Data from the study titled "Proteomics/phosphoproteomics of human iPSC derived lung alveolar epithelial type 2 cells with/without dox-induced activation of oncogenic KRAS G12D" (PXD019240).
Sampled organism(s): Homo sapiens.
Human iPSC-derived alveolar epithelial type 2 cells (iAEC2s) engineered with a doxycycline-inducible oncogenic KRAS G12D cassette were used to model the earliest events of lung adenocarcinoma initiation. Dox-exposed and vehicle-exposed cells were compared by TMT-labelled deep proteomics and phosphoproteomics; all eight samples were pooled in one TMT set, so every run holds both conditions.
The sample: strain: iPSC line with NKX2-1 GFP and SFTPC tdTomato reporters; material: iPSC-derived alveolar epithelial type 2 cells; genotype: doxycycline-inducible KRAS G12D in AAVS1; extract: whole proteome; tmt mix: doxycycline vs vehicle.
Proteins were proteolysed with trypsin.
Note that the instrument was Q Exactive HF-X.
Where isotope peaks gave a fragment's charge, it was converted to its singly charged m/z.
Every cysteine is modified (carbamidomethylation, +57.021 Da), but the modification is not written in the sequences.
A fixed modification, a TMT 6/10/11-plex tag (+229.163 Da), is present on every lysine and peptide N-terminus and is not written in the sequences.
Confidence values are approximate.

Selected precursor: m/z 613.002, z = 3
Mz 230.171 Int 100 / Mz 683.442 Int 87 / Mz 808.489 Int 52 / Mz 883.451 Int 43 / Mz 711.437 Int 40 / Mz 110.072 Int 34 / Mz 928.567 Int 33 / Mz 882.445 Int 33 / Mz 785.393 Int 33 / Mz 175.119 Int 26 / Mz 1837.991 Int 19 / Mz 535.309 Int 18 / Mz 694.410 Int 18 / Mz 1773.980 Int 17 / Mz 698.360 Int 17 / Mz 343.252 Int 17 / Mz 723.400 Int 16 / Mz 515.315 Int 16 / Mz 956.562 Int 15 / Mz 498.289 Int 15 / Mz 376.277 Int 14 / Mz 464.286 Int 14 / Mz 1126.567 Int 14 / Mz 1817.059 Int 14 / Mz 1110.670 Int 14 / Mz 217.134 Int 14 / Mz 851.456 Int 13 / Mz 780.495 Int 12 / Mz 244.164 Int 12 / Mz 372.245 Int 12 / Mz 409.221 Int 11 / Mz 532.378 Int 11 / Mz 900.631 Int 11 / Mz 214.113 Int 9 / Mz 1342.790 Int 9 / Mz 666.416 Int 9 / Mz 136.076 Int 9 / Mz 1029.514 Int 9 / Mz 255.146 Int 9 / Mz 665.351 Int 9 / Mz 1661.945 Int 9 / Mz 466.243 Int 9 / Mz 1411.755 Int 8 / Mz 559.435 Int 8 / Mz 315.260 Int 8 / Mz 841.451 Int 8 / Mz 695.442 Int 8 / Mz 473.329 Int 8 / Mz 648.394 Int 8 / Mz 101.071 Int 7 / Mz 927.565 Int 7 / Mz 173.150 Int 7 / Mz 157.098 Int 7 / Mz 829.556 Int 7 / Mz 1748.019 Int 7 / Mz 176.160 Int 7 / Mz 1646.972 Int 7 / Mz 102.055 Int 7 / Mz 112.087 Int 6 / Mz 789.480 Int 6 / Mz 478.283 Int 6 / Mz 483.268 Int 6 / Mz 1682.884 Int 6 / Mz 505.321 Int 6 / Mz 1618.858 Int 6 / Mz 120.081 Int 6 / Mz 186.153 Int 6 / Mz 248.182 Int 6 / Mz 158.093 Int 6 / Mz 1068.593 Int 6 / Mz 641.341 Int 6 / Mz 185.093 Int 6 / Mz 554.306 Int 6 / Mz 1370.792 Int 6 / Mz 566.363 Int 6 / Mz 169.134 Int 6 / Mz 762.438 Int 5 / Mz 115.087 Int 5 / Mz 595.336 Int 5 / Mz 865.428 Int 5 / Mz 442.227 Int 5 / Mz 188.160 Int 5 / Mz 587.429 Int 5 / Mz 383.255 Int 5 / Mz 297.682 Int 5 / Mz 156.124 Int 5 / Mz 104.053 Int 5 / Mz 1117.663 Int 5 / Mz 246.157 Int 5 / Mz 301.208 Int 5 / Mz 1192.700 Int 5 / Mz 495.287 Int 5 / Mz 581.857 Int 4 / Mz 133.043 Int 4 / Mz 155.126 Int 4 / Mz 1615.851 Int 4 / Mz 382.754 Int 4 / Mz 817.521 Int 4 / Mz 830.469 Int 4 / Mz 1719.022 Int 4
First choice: REPVPFPSGSAGPGPR
P(correct): 0.99
Alternative assignments: none in contention
Modified residues: only the fixed ones
Theoretical neutral mass: 1835.9845 Da
Protein match: Methyl-CpG-binding domain protein 2 (MBD2, Q9UBB5)
Position in protein: 124-139
Protein's organism: Homo sapiens
Precursor neutral mass: 1835.984 Da
Residues the ladder does not order: R1-E2, P3-V4, P13-P15
Assignments: 230.171 is intact tag; 683.442 is a4; 808.489 is b5; 711.437 is b4; 882.445 is y10; 785.393 is y9; 175.119 is y1; 694.410 is b4-NH3; 698.360 is y8; 515.315 is b2; 498.289 is b2-NH3; 1126.567 is y12; 780.495 is a5; 409.221 is y4-NH3; 1029.514 is y11; 255.146 is y2-NH3; 466.243 is y5-NH3; 1411.755 is b12; 102.055 is Imm-E; 112.087 is Imm-R-NH3; 478.283 is b6++; 483.268 is y5; 120.081 is Imm-F; 158.093 is y1-NH3; 641.341 is y7; 554.306 is y6; 595.336 is b3-NH3; 297.682 is b3-H2O++